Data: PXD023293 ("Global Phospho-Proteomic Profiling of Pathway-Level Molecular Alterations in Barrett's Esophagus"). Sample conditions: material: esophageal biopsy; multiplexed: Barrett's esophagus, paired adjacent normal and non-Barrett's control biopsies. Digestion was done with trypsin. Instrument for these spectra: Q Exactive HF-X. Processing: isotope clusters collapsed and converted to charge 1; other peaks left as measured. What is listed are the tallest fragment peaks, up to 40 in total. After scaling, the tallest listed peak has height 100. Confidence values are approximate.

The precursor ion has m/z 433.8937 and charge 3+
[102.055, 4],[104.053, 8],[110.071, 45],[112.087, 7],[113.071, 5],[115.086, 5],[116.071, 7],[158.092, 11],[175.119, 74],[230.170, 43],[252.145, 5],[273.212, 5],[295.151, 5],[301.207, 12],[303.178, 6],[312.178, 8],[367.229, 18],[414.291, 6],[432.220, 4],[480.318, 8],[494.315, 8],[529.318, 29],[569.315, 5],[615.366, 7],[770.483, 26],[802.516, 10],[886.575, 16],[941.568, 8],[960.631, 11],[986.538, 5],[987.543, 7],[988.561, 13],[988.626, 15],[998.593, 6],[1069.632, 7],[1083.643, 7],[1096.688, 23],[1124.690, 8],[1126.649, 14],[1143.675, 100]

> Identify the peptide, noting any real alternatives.
(tmt)-HMEQIEQR
ID confidence: confident
Could also be: none

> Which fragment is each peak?
102.055 = immonium E; 104.053 = immonium M; 110.071 = immonium H; 112.087 = immonium R-NH3; 158.092 = y1-NH3; 175.119 = y1; 230.170 = cleaved tag; 303.178 = y2; 367.229 = b1; 432.220 = y3